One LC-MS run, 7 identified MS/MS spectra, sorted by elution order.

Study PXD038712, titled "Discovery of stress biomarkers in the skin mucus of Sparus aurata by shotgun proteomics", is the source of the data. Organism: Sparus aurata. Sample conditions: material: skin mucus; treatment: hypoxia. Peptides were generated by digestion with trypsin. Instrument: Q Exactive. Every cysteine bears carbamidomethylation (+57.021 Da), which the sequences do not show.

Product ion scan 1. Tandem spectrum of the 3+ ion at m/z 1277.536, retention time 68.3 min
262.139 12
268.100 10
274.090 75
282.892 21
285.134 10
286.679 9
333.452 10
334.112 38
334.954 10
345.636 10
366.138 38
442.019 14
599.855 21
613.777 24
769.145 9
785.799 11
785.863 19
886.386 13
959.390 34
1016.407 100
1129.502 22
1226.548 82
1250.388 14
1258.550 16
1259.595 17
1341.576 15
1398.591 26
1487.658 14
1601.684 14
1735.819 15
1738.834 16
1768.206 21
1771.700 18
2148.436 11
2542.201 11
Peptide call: AVNGEDKGDSGVETQNSEGNADEEGDPLGPNCYYDK [0.90]
Mods: only the fixed ones
Annotation:
262.139 12 y2
268.100 10 ?
274.090 75 ?
282.892 21 ?
285.134 10 ?
286.679 9 ?
333.452 10 ?
334.112 38 ?
334.954 10 ?
345.636 10 ?
366.138 38 y5-NH3(2+)
442.019 14 ?
599.855 21 ?
613.777 24 y10(2+)
769.145 9 ?
785.799 11 ?
785.863 19 ?
886.386 13 b9
959.390 34 y7
1016.407 100 y8
1129.502 22 b12
1226.548 82 y10
1250.388 14 ?
1258.550 16 b13
1259.595 17 ?
1341.576 15 y11
1398.591 26 y12
1487.658 14 b15
1601.684 14 b16
1735.819 15 ?
1738.834 16 ?
1768.206 21 ?
1771.700 18 y15
2148.436 11 ?
2542.201 11 ?

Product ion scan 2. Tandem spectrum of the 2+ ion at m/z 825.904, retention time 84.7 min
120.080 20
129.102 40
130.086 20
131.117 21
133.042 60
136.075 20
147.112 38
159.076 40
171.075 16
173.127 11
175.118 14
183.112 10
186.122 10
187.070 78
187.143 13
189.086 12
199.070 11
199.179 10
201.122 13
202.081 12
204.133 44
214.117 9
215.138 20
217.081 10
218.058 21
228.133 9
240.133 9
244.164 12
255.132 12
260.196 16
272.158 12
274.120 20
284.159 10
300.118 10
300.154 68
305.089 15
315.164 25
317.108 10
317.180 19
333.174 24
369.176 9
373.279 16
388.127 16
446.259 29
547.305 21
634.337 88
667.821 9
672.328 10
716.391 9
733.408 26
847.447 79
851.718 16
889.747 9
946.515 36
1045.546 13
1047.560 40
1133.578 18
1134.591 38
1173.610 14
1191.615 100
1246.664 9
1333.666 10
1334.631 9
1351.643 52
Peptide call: DALCGSTVNVSTLEGK [0.99]
Mods: only the fixed ones
Annotation:
120.080 20 ?
129.102 40 y1-H2O
130.086 20 y1-NH3
131.117 21 ?
133.042 60 C(cam) immonium
136.075 20 ?
147.112 38 y1
159.076 40 a2
171.075 16 internal ST-H2O
173.127 11 internal TV-CO
175.118 14 ?
183.112 10 internal TV-H2O
186.122 10 y2-H2O
187.070 78 b2
187.143 13 internal TL-CO
189.086 12 internal ST
199.070 11 ?
199.179 10 ?
201.122 13 internal TV
202.081 12 ?
204.133 44 y2
214.117 9 internal VN
215.138 20 internal TL
217.081 10 ?
218.058 21 internal CG
228.133 9 ?
240.133 9 ?
244.164 12 ?
255.132 12 ?
260.196 16 ?
272.158 12 a3
274.120 20 internal LC
284.159 10 ?
300.118 10 ?
300.154 68 b3
305.089 15 internal CGS
315.164 25 y3-H2O
317.108 10 ?
317.180 19 ?
333.174 24 y3
369.176 9 ?
373.279 16 ?
388.127 16 ?
446.259 29 y4
547.305 21 y5
634.337 88 y6
667.821 9 ?
672.328 10 ?
716.391 9 ?
733.408 26 y7
847.447 79 y8
851.718 16 ?
889.747 9 ?
946.515 36 y9
1045.546 13 ?
1047.560 40 y10
1133.578 18 ?
1134.591 38 y11
1173.610 14 y12-H2O
1191.615 100 y12
1246.664 9 ?
1333.666 10 ?
1334.631 9 ?
1351.643 52 y13

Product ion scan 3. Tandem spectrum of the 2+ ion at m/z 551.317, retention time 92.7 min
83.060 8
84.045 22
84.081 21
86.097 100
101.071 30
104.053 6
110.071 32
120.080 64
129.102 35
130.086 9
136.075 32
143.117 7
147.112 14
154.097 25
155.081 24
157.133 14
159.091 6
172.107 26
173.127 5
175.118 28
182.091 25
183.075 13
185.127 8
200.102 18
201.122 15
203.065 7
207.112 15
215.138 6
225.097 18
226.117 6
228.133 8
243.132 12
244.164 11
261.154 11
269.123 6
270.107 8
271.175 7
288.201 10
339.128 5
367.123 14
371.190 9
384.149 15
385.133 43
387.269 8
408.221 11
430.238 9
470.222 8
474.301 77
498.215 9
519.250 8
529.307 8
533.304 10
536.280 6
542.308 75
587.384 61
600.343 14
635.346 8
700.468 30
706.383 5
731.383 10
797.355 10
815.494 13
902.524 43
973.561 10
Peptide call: QASDLISVLR [0.99]
Mods: none
Annotation:
83.060 8 ?
84.045 22 Q-NH3 immonium
84.081 21 ?
86.097 100 L/I immonium
101.071 30 a1
104.053 6 ?
110.071 32 ?
120.080 64 ?
129.102 35 ?
130.086 9 ?
136.075 32 ?
143.117 7 ?
147.112 14 ?
154.097 25 ?
155.081 24 ?
157.133 14 ?
159.091 6 ?
172.107 26 a2
173.127 5 internal IS-CO
175.118 28 y1
182.091 25 b2-H2O
183.075 13 b2-NH3
185.127 8 ?
200.102 18 b2
201.122 15 internal IS
203.065 7 internal SD
207.112 15 ?
215.138 6 ?
225.097 18 ?
226.117 6 ?
228.133 8 ?
243.132 12 ?
244.164 11 ?
261.154 11 ?
269.123 6 b3-H2O
270.107 8 b3-NH3
271.175 7 y2-NH3
288.201 10 y2
339.128 5 ?
367.123 14 ?
371.190 9 ?
384.149 15 b4-H2O
385.133 43 b4-NH3
387.269 8 y3
408.221 11 ?
430.238 9 ?
470.222 8 ?
474.301 77 y4
498.215 9 b5-NH3
519.250 8 ?
529.307 8 ?
533.304 10 ?
536.280 6 ?
542.308 75 precursor-H2O(2+)
587.384 61 y5
600.343 14 ?
635.346 8 ?
700.468 30 y6
706.383 5 ?
731.383 10 ?
797.355 10 ?
815.494 13 y7
902.524 43 y8
973.561 10 y9

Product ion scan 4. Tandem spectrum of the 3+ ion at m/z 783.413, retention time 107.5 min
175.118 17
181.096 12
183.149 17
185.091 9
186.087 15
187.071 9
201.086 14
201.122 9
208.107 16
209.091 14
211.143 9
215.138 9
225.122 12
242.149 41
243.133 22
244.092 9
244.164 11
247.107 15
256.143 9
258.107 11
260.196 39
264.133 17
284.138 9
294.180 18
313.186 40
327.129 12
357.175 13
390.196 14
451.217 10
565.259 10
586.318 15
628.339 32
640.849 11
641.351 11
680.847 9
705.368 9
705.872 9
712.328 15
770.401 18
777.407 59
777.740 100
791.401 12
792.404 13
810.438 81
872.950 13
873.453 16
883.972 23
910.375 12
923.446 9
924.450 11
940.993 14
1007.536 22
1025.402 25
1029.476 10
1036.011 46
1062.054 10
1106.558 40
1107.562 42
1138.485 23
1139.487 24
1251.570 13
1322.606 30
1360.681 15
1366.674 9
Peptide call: QPLENFPIESGRPLPSPNDLK [0.90]
Mods: none
Annotation:
175.118 17 ?
181.096 12 ?
183.149 17 internal PL-CO
185.091 9 internal PS
186.087 15 ?
187.071 9 ?
201.086 14 ?
201.122 9 ?
208.107 16 b2-H2O
209.091 14 b2-NH3
211.143 9 internal PL
215.138 9 internal LE-CO
225.122 12 internal LE-H2O
242.149 41 ?
243.133 22 internal LE
244.092 9 internal EN
244.164 11 ?
247.107 15 ?
256.143 9 ?
258.107 11 ?
260.196 39 y2
264.133 17 ?
284.138 9 ?
294.180 18 ?
313.186 40 ?
327.129 12 internal PND
357.175 13 internal LEN
390.196 14 ?
451.217 10 b4-NH3
565.259 10 b5-NH3
586.318 15 y5
628.339 32 ?
640.849 11 y12(2+)
641.351 11 y12(2+) iso1
680.847 9 ?
705.368 9 y13(2+)
705.872 9 y13(2+) iso1
712.328 15 b6-NH3
770.401 18 y7
777.407 59 precursor-H2O(3+)
777.740 100 precursor-NH3(3+)
791.401 12 ?
792.404 13 ?
810.438 81 y15(2+)
872.950 13 b16-H2O(2+)
873.453 16 b16-H2O(2+) iso1
883.972 23 y16(2+)
910.375 12 ?
923.446 9 ?
924.450 11 ?
940.993 14 y17(2+)
1007.536 22 ?
1025.402 25 ?
1029.476 10 ?
1036.011 46 b19-H2O(2+)
1062.054 10 y19(2+)
1106.558 40 ?
1107.562 42 ?
1138.485 23 ?
1139.487 24 ?
1251.570 13 ?
1322.606 30 ?
1360.681 15 ?
1366.674 9 ?

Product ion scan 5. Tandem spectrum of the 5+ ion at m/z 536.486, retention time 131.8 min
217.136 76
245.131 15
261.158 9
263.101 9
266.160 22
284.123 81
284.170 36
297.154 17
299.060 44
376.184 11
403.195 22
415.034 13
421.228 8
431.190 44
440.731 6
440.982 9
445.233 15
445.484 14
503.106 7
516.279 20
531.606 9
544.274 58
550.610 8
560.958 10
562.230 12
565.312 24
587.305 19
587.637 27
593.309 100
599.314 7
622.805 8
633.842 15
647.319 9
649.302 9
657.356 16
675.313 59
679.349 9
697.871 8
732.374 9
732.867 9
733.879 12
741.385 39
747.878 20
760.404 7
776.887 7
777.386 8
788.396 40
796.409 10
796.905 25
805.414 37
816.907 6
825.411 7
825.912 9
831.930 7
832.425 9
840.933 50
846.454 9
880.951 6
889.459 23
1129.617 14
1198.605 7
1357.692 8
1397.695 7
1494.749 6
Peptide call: MIPADFLIPAQSQHPIRDNLHHK [0.99]
Mods: none
Annotation:
217.136 76 a2
245.131 15 b2
261.158 9 internal FL
263.101 9 internal DF
266.160 22 y2-H2O
284.123 81 internal PAD
284.170 36 y2
297.154 17 internal PAQ
299.060 44 ?
376.184 11 internal DFL
403.195 22 ?
415.034 13 ?
421.228 8 y3
431.190 44 internal PADF
440.731 6 ?
440.982 9 ?
445.233 15 ?
445.484 14 ?
503.106 7 ?
516.279 20 ?
531.606 9 ?
544.274 58 internal PADFL
550.610 8 ?
560.958 10 y14(3+)
562.230 12 ?
565.312 24 y9(2+)
587.305 19 ?
587.637 27 ?
593.309 100 y15(3+)
599.314 7 ?
622.805 8 ?
633.842 15 y10(2+)
647.319 9 a6
649.302 9 internal PAQSQH
657.356 16 internal PADFLI
675.313 59 b6
679.349 9 ?
697.871 8 y11(2+)
732.374 9 y12-H2O(2+)
732.867 9 y12-NH3(2+)
733.879 12 ?
741.385 39 y12(2+)
747.878 20 ?
760.404 7 a7
776.887 7 ?
777.386 8 ?
788.396 40 b7
796.409 10 y13-H2O(2+)
796.905 25 y13-NH3(2+)
805.414 37 y13(2+)
816.907 6 ?
825.411 7 ?
825.912 9 ?
831.930 7 y14-H2O(2+)
832.425 9 y14-NH3(2+)
840.933 50 y14(2+)
846.454 9 ?
880.951 6 y15-NH3(2+)
889.459 23 y15(2+)
1129.617 14 y9
1198.605 7 ?
1357.692 8 ?
1397.695 7 ?
1494.749 6 ?

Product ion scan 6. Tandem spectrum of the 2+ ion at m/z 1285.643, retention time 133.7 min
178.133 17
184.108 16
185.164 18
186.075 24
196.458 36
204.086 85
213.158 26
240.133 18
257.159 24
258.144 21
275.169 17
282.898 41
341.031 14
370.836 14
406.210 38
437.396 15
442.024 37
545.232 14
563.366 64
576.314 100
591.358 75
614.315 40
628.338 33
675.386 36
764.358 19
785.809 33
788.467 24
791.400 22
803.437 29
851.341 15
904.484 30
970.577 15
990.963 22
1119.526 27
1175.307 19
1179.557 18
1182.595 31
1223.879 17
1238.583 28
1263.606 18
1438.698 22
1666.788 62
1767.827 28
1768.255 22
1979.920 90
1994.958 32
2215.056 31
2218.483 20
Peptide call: LVLQHPDTPGQSDCSFLVGLMQK [0.90]
Mods: only the fixed ones
Annotation:
178.133 17 ?
184.108 16 ?
185.164 18 a2
186.075 24 ?
196.458 36 ?
204.086 85 ?
213.158 26 b2
240.133 18 ?
257.159 24 y2-H2O
258.144 21 y2-NH3
275.169 17 y2
282.898 41 ?
341.031 14 ?
370.836 14 ?
406.210 38 y3
437.396 15 ?
442.024 37 ?
545.232 14 ?
563.366 64 a5
576.314 100 y5
591.358 75 b5
614.315 40 ?
628.338 33 ?
675.386 36 y6
764.358 19 ?
785.809 33 ?
788.467 24 y7
791.400 22 ?
803.437 29 b7
851.341 15 ?
904.484 30 b8
970.577 15 ?
990.963 22 ?
1119.526 27 ?
1175.307 19 ?
1179.557 18 y21(2+)
1182.595 31 y10
1223.879 17 ?
1238.583 28 ?
1263.606 18 ?
1438.698 22 ?
1666.788 62 y15
1767.827 28 y16
1768.255 22 ?
1979.920 90 y18
1994.958 32 b18
2215.056 31 ?
2218.483 20 ?

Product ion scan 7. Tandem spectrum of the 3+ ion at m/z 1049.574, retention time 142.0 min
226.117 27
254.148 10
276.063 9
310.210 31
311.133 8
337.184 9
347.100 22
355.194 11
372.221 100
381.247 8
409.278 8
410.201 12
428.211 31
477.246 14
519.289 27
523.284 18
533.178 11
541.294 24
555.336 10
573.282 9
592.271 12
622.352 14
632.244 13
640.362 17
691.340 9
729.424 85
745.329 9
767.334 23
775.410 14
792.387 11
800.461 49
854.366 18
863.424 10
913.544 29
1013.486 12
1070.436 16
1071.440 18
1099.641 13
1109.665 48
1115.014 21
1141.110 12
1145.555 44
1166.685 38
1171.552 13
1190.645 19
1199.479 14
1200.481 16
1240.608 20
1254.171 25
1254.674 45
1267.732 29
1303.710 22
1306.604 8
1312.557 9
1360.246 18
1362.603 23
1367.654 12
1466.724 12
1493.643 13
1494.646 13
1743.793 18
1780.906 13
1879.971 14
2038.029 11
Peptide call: SGSPVLVQVQLEREEEVTGPVIAPLFPQK [0.90]
Mods: none
Annotation:
226.117 27 internal PQ
254.148 10 internal GPV
276.063 9 ?
310.210 31 internal PVL
311.133 8 b4-H2O
337.184 9 ?
347.100 22 ?
355.194 11 y3-NH3
372.221 100 y3
381.247 8 internal PVIA
409.278 8 internal PVLV
410.201 12 b5-H2O
428.211 31 b5
477.246 14 ?
519.289 27 y4
523.284 18 b6-H2O
533.178 11 ?
541.294 24 b6
555.336 10 y10(2+)
573.282 9 ?
592.271 12 ?
622.352 14 b7-H2O
632.244 13 ?
640.362 17 b7
691.340 9 ?
729.424 85 y6
745.329 9 ?
767.334 23 ?
775.410 14 ?
792.387 11 ?
800.461 49 y7
854.366 18 ?
863.424 10 ?
913.544 29 y8
1013.486 12 ?
1070.436 16 ?
1071.440 18 ?
1099.641 13 ?
1109.665 48 y10
1115.014 21 ?
1141.110 12 ?
1145.555 44 ?
1166.685 38 y11
1171.552 13 ?
1190.645 19 ?
1199.479 14 ?
1200.481 16 ?
1240.608 20 ?
1254.171 25 y22(2+)
1254.674 45 y22(2+) iso1
1267.732 29 y12
1303.710 22 y23(2+)
1306.604 8 ?
1312.557 9 ?
1360.246 18 y24(2+)
1362.603 23 ?
1367.654 12 ?
1466.724 12 ?
1493.643 13 ?
1494.646 13 ?
1743.793 18 ?
1780.906 13 b16
1879.971 14 b17
2038.029 11 b19